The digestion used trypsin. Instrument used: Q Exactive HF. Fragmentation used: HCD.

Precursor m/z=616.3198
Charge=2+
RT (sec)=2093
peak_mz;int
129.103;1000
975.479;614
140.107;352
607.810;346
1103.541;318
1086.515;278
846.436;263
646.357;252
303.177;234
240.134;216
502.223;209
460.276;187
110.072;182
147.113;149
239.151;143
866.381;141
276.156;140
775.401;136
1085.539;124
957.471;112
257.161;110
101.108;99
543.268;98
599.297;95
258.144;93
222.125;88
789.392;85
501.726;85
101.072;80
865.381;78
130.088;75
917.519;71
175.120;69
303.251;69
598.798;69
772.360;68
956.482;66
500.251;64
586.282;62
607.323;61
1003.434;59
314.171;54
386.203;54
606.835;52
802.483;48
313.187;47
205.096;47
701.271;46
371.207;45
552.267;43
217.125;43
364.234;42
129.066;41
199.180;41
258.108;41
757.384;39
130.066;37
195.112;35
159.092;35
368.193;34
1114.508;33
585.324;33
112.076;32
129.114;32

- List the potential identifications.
  KQEAEWK[Propionyl]EK (strong, 90%)

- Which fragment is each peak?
  101.072 (imm Q) | 101.108 (a1) | 129.103 (y1-H2O) | 130.088 (y1-NH3) | 147.113 (y1) | 159.092 (imm W) | 239.151 (b2-H2O) | 240.134 (b2-NH3) | 257.161 (b2) | 258.108 (internal QE) | 258.144 (y2-H2O) | 276.156 (y2) | 314.171 (internal K[Propionyl]E) | 368.193 (b3-H2O) | 371.207 (internal WK[Propionyl]) | 386.203 (b3) | 460.276 (y3) | 500.251 (internal EWK[Propionyl]) | 543.268 (b8^2+) | 552.267 (y8^2+) | 586.282 (b5) | 607.323 (parent-H2O^2+) | 607.810 (parent-NH3^2+) | 646.357 (y4) | 757.384 (y5-H2O) | 772.360 (b6) | 775.401 (y5) | 846.436 (y6) | 956.482 (b7) | 957.471 (y7-H2O) | 975.479 (y7) | 1085.539 (b8) | 1086.515 (y8-NH3) | 1103.541 (y8)

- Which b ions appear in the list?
  b2, b3, b5, b6, b7 and b8.